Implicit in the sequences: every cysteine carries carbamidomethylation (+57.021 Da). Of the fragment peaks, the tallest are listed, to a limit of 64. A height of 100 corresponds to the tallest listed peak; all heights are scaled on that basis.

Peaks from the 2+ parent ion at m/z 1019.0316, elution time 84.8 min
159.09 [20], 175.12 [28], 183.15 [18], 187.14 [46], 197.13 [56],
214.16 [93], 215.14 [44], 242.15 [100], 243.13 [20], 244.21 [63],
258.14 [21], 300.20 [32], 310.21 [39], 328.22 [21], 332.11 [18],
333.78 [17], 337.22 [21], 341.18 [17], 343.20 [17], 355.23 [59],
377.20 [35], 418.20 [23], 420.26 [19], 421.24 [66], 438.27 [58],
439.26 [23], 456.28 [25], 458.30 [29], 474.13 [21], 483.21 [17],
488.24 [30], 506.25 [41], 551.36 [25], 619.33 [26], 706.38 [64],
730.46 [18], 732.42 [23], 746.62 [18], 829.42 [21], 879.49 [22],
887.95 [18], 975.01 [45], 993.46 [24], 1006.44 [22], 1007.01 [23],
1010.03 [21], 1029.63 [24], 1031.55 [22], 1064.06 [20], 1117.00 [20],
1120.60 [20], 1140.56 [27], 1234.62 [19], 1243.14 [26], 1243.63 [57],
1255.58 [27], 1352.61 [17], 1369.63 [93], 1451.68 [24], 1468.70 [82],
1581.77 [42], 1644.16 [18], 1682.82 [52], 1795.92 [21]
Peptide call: QLLTLVNDTCFLIETEK
Est. probability: 99%
Other candidates: none
PTMs: only the fixed ones; Elemental formula: C90H149N21O30S; Calculated mass: 2036.0500 Da; Intensity explained: 58%; Backbone bonds with an ion: 12 of 16; Protein: Proteasome regulatory subunit, putative (EHI_136180, C4M298); Position in protein: 427-443; Taxon: Entamoeba histolytica; Precursor neutral mass: 2036.049 Da
Assigned peaks:
159.09 [20] n/a, 175.12 [28] n/a, 183.15 [18] n/a, 187.14 [46] internal LT-CO, 197.13 [56] internal LT-H2O,
214.16 [93] a2, 215.14 [44] internal LT, 242.15 [100] b2, 243.13 [20] internal IE, 244.21 [63] n/a,
258.14 [21] y2-H2O, 300.20 [32] n/a, 310.21 [39] internal LLT-H2O, 328.22 [21] internal LLT, 332.11 [18] n/a,
333.78 [17] n/a, 337.22 [21] b3-H2O, 341.18 [17] n/a, 343.20 [17] n/a, 355.23 [59] b3,
377.20 [35] y3, 418.20 [23] n/a, 420.26 [19] n/a, 421.24 [66] n/a, 438.27 [58] b4-H2O,
439.26 [23] b4-NH3, 456.28 [25] b4, 458.30 [29] n/a, 474.13 [21] n/a, 483.21 [17] n/a,
488.24 [30] y4-H2O, 506.25 [41] y4, 551.36 [25] b5-H2O, 619.33 [26] y5, 706.38 [64] n/a,
730.46 [18] n/a, 732.42 [23] y6, 746.62 [18] n/a, 829.42 [21] n/a, 879.49 [22] y7,
887.95 [18] n/a, 975.01 [45] n/a, 993.46 [24] n/a, 1006.44 [22] n/a, 1007.01 [23] n/a,
1010.03 [21] prec-H2O²⁺, 1029.63 [24] n/a, 1031.55 [22] n/a, 1064.06 [20] n/a, 1117.00 [20] n/a,
1120.60 [20] n/a, 1140.56 [27] y9, 1234.62 [19] n/a, 1243.14 [26] n/a, 1243.63 [57] n/a,
1255.58 [27] y10, 1352.61 [17] y11-NH3, 1369.63 [93] y11, 1451.68 [24] y12-NH3, 1468.70 [82] y12,
1581.77 [42] y13, 1644.16 [18] n/a, 1682.82 [52] y14, 1795.92 [21] y15

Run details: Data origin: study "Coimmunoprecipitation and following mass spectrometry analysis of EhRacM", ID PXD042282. The analysed material came from Entamoeba histolytica HM-1:IMSS. Sample details: strain: HM-1:IMSS; material: trophozoites; genotype: HA-EhRacM overexpression; treatment: DSP crosslinking; medium: BIS medium; extract: anti-HA co-immunoprecipitation eluate. Protease: trypsin. The instrument in this experiment was Orbitrap Fusion Lumos.